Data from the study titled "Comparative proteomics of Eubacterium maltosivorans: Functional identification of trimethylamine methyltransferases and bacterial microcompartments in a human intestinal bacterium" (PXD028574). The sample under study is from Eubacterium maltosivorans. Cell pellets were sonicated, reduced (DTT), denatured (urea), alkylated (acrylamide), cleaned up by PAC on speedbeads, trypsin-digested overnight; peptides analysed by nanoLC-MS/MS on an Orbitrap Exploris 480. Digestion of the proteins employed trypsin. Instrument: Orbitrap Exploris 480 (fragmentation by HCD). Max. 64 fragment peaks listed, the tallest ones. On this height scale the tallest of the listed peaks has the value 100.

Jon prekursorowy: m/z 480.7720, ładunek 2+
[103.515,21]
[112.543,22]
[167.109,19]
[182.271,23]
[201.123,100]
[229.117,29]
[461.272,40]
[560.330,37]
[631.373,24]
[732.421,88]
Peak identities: 461.272 [y5]; 631.373 [y7 +AV]; 732.421 [y8 +T]; 229.117 [b2 +DI]; 201.123 [a2]
Ranked matches: {"DITAVGISGK": 0.90}
PTMs: none; Formula: C41H73N11O15; Calculated mass: 959.5288 Da; Error: +0.7 ppm; Intensity explained: 70%; Bond coverage: 3 of 9; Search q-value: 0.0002; Source protein: Acetylglutamate kinase (argB, A0A4P9C716); Protein's organism: Eubacterium maltosivorans; Observed mass: 959.529 Da; Order taken from the database: D1-I2, A4-V5, G6-K10